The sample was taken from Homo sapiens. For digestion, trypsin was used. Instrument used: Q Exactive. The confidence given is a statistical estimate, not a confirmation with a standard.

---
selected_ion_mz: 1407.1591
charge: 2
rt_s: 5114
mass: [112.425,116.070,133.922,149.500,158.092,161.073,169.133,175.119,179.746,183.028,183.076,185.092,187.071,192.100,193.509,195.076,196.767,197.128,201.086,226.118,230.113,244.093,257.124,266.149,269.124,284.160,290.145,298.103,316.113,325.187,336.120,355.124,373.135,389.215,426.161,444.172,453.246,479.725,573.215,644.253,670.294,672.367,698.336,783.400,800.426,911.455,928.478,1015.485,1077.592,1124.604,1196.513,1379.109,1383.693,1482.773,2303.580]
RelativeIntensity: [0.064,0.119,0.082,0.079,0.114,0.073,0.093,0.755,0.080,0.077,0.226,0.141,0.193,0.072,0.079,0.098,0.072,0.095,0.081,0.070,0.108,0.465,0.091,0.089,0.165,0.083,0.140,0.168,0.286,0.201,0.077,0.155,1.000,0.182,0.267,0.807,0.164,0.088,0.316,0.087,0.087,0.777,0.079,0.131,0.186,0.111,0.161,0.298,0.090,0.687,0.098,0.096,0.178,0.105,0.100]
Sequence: (ac)-SADGAEADGSTQVTVEEPVQQPSVVDR (99%)
Chemical formula: C115H185N33O49
Precursor mass error: +1.3 ppm
Share of listed intensity explained: 78%
Bonds covered: 13 of 26
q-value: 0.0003
Source protein: Perilipin-3 (PLIN3, O60664)
Precursor neutral mass: 2812.304 Da
Order not shown by the fragments: S1-A2, D8-E17, P18-V19, P22-V24
Matched peaks:
158.092  y1-NH3
169.133  int PV-CO
175.119  y1
183.076  b2-H2O
185.092  int PS
187.071  int AD
197.128  int PV
201.086  b2
226.118  int QP
230.113  int TQ
244.093  int ADG
257.124  int QQ
266.149  int PSV-H2O
284.160  int PSV
290.145  y2
298.103  b3-H2O
316.113  b3
325.187  int PVQ
355.124  b4-H2O
373.135  b4
389.215  y3
426.161  b5-H2O
444.172  b5
453.246  int PVQQ
573.215  b6
644.253  b7
672.367  y6
783.400  y7-NH3
800.426  y7
911.455  y8-NH3
928.478  y8
1124.604  y10